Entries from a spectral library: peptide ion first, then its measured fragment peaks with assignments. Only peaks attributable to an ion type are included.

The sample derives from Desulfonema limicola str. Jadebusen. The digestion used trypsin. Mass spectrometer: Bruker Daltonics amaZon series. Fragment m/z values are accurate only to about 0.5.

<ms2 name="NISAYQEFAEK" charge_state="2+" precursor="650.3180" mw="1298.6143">
<ions>
<pt x="228.1" int="19" label="b2"/>
<pt x="315.2" int="3" label="b3"/>
<pt x="347.3" int="4" label="y3"/>
<pt x="494.3" int="12" label="y4"/>
<pt x="532.3" int="5" label="b5-NH3"/>
<pt x="549.3" int="5" label="b5"/>
<pt x="677.3" int="3" label="b6"/>
<pt x="751.5" int="12" label="y6"/>
<pt x="789.6" int="5" label="b7-NH3"/>
<pt x="806.5" int="11" label="b7"/>
<pt x="914.5" int="26" label="y7"/>
<pt x="985.7" int="18" label="y8"/>
<pt x="1072.6" int="100" label="y9"/>
<pt x="1136.6" int="6" label="b10-NH3"/>
<pt x="1153.8" int="4" label="b10"/>
</ions>
</ms2>
Estimated confidence: 0.99